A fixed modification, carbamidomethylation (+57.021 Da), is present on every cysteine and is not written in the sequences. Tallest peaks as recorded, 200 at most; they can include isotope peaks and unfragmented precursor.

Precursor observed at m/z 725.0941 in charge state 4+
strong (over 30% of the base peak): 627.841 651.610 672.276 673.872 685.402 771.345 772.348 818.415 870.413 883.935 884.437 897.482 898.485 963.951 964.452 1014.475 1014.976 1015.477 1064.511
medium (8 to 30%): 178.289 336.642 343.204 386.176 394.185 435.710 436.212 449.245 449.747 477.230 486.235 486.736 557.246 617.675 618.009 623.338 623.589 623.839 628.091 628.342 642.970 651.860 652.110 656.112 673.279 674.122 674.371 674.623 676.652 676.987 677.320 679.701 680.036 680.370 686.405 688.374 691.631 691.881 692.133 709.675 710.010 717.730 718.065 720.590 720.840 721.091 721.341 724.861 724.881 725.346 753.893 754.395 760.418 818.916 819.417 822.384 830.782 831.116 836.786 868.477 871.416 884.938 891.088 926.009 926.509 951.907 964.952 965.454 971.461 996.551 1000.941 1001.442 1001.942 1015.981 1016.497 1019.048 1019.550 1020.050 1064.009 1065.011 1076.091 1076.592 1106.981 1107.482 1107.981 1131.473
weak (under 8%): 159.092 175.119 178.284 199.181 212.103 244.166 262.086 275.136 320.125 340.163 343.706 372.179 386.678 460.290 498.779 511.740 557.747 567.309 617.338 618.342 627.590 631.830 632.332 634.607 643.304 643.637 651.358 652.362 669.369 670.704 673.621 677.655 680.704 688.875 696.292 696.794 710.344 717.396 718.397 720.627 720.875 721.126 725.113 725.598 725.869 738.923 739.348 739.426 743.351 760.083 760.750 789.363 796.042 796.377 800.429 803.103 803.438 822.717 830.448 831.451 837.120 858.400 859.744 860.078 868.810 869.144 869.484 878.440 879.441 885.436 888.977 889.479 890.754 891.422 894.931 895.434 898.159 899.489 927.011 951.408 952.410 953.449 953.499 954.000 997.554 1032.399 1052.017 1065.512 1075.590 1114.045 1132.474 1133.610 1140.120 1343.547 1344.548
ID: HAGQYDVVTCMEMLEHVPDPQSVVR
Confidence: high
Lower-ranked matches: none
Modifications: only the fixed ones
Chemical formula: C123H193N35O40S3
Precursor error: +5.7 ppm
Cleavages seen: 18 of 24
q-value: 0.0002
From protein: Ubiquinone biosynthesis O-methyltransferase (ubiG, Q8XE29)
Position in protein: 119-143
Taxon: Escherichia coli
Observed mass: 2896.347 Da
Order taken from the database: H1-Q4, P20-Q21, S22-V24
Ion assignments:
175.119	y1
262.086	int(TC)
336.642	b6(2+)
343.204	y6(2+)
343.706	y6(2+) 13C
386.176	b7(2+)
386.678	b7(2+) 13C
394.185	b4
435.710	b8(2+)
436.212	b8(2+) 13C
449.245	y8(2+)
449.747	y8(2+) 13C
460.290	y4
477.230	b9-H2O(2+)
486.235	b9(2+)
486.736	b9(2+) 13C
498.779	y9(2+)
557.246	b5
567.309	y10(2+)
631.830	y11(2+)
632.332	y11(2+) 13C
634.607	b16(3+)
642.970	y16(3+)
643.304	y16(3+) 13C
643.637	y16(3+) 13C2
672.276	b6
673.279	b6 13C
676.652	y17(3+)
676.987	y17(3+) 13C
677.320	y17(3+) 13C2
677.655	y17(3+) 13C3
685.402	y6
686.405	y6 13C
688.374	y12(2+)
688.875	y12(2+) 13C
696.292	b12(2+)
696.794	b12(2+) 13C
709.675	y18(3+)
710.010	y18(3+) 13C
710.344	y18(3+) 13C2
720.590	p-H2O(4+)
720.840	p-NH3(4+)
721.091	p-NH3(4+) 13C
721.341	p-NH3(4+) 13C2
743.351	a7
753.893	y13(2+)
754.395	y13(2+) 13C
771.345	b7
772.348	b7 13C
800.429	y7
818.415	y14(2+)
818.916	y14(2+) 13C
819.417	y14(2+) 13C2
870.413	b8
871.416	b8 13C
883.935	y15(2+)
884.437	y15(2+) 13C
884.938	y15(2+) 13C2
885.436	y15(2+) 13C3
897.482	y8
898.485	y8 13C
899.489	y8 13C2
951.408	b16(2+)
951.907	b16(2+) 13C
952.410	b16(2+) 13C2
953.449	b9-H2O
963.951	y16(2+)
964.452	y16(2+) 13C
964.952	y16(2+) 13C2
965.454	y16(2+) 13C3
971.461	b9
996.551	y9
997.554	y9 13C
1000.941	b17(2+)
1001.442	b17(2+) 13C
1001.942	b17(2+) 13C2
1014.475	y17(2+)
1014.976	y17(2+) 13C
1015.477	y17(2+) 13C2
1015.981	y17(2+) 13C3
1064.009	y18(2+)
1064.511	y18(2+) 13C
1065.011	y18(2+) 13C2
1065.512	y18(2+) 13C3
1106.981	b19(2+)
1107.482	b19(2+) 13C
1107.981	b19(2+) 13C2
1133.610	y10

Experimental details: The origin of the sample is Escherichia coli. Proteins were subjected to digestion with trypsin. Data were collected with HCD fragmentation on Orbitrap Fusion Lumos.